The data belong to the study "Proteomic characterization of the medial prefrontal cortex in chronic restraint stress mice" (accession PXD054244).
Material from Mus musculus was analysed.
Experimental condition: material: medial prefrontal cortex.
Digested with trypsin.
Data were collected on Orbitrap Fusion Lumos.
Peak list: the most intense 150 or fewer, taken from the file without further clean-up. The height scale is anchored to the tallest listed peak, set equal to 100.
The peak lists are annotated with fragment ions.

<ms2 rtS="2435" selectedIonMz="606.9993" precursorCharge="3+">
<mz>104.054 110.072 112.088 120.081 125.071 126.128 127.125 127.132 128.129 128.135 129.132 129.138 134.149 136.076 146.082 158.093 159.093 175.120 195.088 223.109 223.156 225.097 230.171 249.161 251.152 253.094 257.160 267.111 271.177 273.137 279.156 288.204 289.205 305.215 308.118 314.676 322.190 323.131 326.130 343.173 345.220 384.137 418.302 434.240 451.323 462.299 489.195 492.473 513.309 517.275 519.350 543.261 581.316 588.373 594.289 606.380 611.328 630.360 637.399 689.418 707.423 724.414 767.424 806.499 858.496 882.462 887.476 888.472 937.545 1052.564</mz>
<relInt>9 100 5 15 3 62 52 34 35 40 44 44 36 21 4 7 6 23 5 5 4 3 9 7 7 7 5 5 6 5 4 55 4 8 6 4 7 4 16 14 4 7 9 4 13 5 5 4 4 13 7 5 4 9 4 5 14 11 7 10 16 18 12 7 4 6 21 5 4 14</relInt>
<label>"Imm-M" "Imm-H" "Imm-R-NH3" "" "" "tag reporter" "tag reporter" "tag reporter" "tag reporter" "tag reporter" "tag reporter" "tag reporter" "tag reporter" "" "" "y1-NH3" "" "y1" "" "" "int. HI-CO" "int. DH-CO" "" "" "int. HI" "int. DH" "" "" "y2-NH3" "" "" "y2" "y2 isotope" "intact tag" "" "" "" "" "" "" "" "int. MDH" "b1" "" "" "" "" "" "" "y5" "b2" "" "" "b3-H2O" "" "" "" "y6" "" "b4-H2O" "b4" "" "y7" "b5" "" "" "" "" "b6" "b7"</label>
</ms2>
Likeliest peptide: (+304.21)-ITSTVMDHIGGDIR, very high
Formula: C71[13C]7H132N20[15N]2O25S
Cleavages seen: 10 of 13
Species: Mus musculus